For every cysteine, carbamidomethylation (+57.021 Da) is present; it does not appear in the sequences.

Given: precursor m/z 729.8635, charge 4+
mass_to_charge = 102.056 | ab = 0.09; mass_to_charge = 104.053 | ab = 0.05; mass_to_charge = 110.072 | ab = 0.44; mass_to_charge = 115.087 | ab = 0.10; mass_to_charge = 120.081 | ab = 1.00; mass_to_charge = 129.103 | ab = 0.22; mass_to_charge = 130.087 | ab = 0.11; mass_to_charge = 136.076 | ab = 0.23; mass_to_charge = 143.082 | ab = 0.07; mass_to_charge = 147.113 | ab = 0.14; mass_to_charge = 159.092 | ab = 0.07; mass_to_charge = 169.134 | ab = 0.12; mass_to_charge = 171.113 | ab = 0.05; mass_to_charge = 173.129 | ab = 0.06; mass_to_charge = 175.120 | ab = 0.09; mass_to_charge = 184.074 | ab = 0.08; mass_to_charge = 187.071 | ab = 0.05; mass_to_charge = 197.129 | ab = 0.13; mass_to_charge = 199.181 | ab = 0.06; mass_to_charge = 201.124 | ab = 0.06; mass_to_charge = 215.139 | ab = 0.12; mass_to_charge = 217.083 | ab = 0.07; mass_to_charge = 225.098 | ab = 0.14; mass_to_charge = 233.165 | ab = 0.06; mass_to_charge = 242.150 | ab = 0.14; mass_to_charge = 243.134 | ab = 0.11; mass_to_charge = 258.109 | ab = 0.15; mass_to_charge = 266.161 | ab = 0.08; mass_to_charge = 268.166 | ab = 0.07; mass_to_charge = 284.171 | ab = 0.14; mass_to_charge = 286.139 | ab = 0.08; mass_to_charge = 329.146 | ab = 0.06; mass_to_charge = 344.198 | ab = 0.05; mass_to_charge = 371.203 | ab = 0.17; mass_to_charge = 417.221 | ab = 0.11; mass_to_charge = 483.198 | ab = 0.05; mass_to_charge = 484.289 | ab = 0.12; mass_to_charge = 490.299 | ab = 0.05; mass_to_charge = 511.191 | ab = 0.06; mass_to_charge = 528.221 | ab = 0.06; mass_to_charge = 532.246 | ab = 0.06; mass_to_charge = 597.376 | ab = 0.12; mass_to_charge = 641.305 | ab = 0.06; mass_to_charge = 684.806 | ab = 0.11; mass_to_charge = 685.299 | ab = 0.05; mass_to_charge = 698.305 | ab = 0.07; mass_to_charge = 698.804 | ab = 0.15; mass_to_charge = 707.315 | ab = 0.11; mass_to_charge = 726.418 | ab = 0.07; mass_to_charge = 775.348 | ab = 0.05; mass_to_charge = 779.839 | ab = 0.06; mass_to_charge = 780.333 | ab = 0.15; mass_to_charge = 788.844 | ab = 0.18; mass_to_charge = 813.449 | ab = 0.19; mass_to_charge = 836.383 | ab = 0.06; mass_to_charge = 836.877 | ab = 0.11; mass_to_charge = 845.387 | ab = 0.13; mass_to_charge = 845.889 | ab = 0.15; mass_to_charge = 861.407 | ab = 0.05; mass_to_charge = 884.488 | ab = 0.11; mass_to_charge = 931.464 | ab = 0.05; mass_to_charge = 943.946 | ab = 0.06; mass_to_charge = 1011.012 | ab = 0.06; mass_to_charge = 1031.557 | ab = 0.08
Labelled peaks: {"y1 +K": 147.113, "y2 +H": 284.171, "y3 +S": 371.203, "y4 +L": 484.289, "y5 +I": 597.376, "y6 +E": 726.418, "y7 +S": 813.449, "y8 +A": 884.488, "y9 +F": 1031.557, "b4": 528.221, "b5 +I": 641.305, "b13^2": 707.315, "b14^2 +Y": 788.844, "b15^2 +I": 845.387, "y1-H2O": 129.103, "y1-NH3": 130.087, "y2-H2O": 266.161, "b4-NH3": 511.191, "b13-H2O^2": 698.305, "b13-NH3^2": 698.804, "b14-H2O^2": 779.839, "b14-NH3^2": 780.333, "b15-H2O^2": 836.383, "b15-NH3^2": 836.877, "internal PV-CO": 169.134, "internal LS-CO": 173.129, "internal GE": 187.071, "internal PV": 197.129, "internal LS": 201.124, "internal EI-CO": 215.139, "internal ES": 217.083, "internal SH": 225.098, "internal IAG": 242.150, "internal EI": 243.134, "internal AGE": 258.109, "internal PVF": 344.198, "E immonium": 102.056, "H immonium": 110.072, "F immonium": 120.081, "Y immonium": 136.076, "b15^2 M+1": 845.889}
Top hit: QDFHIAGESYAGHYIPVFASEILSHK [0.99]
Formula: C135H194N34O39 | Precursor error: +0.2 ppm | Explained intensity: 79% | Bonds covered: 14 of 25 | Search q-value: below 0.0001 | Protein: Carboxypeptidase Y homolog A (cpyA, Q7RXW8) | Observed mass: 2915.425 Da

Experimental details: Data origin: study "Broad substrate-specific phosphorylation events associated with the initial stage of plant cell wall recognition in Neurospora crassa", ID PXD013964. organism=Neurospora crassa. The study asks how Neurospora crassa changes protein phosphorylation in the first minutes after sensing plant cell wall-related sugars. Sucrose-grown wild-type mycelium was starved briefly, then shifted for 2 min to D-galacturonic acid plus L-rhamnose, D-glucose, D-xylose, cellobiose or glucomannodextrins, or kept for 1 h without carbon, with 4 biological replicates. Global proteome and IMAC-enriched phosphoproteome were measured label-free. Sample details: strain: FGSC 2489; genotype: wild type; medium: Vogel's salts, pre-grown on 2% sucrose; treatment: D-galacturonic acid + L-rhamnose; dose: 1 mM each; time: 2 minute. The peptides come from proteins digested with trypsin. Spectrometer: Q Exactive.